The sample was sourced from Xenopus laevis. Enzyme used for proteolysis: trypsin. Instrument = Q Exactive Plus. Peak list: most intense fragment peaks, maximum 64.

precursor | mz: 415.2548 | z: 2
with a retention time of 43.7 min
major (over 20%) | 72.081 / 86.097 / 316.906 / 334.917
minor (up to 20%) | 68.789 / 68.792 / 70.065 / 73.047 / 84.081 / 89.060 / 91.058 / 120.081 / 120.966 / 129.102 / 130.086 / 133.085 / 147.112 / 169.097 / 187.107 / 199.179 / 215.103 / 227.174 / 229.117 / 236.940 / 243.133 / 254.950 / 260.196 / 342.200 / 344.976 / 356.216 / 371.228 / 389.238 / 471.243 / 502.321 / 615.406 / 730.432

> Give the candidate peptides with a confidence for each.
- VDLLELK: 99%

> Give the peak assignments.
  72.08 immonium V
  84.08 immonium K-NH3
  86.10 immonium L/I
  129.10 y1-H2O
  130.09 y1-NH3
  147.11 y1
  187.11 a2
  199.18 internal LL-CO
  215.10 b2
  227.17 internal LL
  229.12 internal DL
  243.13 internal LE
  260.20 y2
  342.20 internal DLL
  356.22 internal LLE
  371.23 y3-H2O
  389.24 y3
  471.24 internal DLLE
  502.32 y4
  615.41 y5
  730.43 y6

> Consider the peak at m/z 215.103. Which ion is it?
At m/z 215.103 the ion is b2, which denotes the first 2 residues (VD), charge 1+.

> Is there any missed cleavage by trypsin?
No missed cleavages.

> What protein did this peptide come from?
Ovochymase-2 (XELAEV_18016746mg, A0A974DA94), residues 1035 to 1041 (not unique: other genes encoding it, 4).